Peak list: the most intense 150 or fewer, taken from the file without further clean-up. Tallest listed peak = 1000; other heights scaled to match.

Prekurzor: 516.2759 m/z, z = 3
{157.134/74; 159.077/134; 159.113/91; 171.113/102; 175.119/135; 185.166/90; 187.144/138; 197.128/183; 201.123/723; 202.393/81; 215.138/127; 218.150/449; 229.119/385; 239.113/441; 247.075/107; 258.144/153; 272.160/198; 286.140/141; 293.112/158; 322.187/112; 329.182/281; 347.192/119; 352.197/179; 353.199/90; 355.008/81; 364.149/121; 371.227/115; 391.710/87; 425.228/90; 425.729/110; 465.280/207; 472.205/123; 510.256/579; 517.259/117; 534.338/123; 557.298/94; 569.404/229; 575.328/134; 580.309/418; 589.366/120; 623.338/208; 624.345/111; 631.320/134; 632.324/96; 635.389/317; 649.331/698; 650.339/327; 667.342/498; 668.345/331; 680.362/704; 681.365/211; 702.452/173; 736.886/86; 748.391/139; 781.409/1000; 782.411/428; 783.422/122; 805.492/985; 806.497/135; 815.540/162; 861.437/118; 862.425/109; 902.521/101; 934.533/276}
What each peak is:
ion	m/z
y2 +AK	218.150
y3 +E	347.192
y4 +Y	510.256
y5 +L	623.338
y6 +G	680.362
y7 +T	781.409
b2 +HT	239.113
b3 +I	352.197
b4 +I	465.280
b5 +D	580.309
b6 +S	667.342
y2-NH3	201.123
y3-H2O	329.182
b6-H2O	649.331
b7-H2O	748.391
b8-H2O++	425.228
TG internal	159.077
GL internal	171.113
TI-CO internal	187.144
TI-H2O internal	197.128
TI internal	215.138
ID internal	229.119
VTG internal	258.144
TGL internal	272.160
YE internal	293.112
YEA internal	364.149
VTGL internal	371.227
b3 13C	353.199
y5 13C	624.345
b6-H2O 13C	650.339
b6 13C	668.345
y6 13C	681.365
y7 13C	782.411
Peptide candidates: {"HTIIDSVTGLYEAK": "99%"}
Mods: none
Calculated monoisotopic mass: 1545.8039 Da
Error: +1.3 ppm
Backbone bonds with an ion: 11 of 13

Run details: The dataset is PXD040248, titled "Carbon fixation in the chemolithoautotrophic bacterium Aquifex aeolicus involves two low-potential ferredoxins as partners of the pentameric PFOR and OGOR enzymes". The sample was prepared from Aquifex aeolicus. The sample: strain: VF5; material: cells; medium: SME mineral medium with H2/CO2 and thiosulfate; time: late exponential phase; extract: soluble fraction. The peptides result from digestion with trypsin. Acquisition: HCD on Q Exactive.